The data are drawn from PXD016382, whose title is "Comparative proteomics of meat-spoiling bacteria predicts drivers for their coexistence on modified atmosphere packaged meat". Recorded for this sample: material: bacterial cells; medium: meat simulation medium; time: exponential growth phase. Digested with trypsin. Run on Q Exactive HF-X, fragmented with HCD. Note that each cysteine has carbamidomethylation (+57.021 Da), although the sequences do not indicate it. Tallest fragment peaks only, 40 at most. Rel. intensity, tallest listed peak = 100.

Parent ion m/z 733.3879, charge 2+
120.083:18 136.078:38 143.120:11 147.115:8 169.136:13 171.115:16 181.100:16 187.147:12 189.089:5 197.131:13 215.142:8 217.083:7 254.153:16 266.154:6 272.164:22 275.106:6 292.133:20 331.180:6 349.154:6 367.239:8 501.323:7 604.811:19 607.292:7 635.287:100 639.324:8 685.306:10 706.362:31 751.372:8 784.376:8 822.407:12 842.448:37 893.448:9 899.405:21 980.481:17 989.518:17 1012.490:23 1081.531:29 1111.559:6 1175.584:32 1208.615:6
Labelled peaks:
136.078 imm Y
143.120 a2
147.115 y1
171.115 b2
604.811 y10++
639.324 y11-H2O++
685.306 y5
784.376 y6
899.405 y7
1012.490 y8
1111.559 y9
1208.615 y10
Ranking:
1) LGSPVLDVSCQYK, good, 90%
Modified residues: only the fixed ones | Formula: C64H104N16O21S | Calculated mass: 1464.7283 Da | Error: +22.5 ppm | Explained intensity: 26% | Backbone bonds with an ion: 8 of 12 | Precursor neutral mass: 1464.761 Da | Residues whose order the peaks leave open: L1-G2, S9-Y12
Another precursor seems to contribute: YQGEFPEDINVR (2+, m/z 733.85): b2 292.133, b3 349.154, y4 501.323, y7 842.448, y8 989.518, y10 1175.584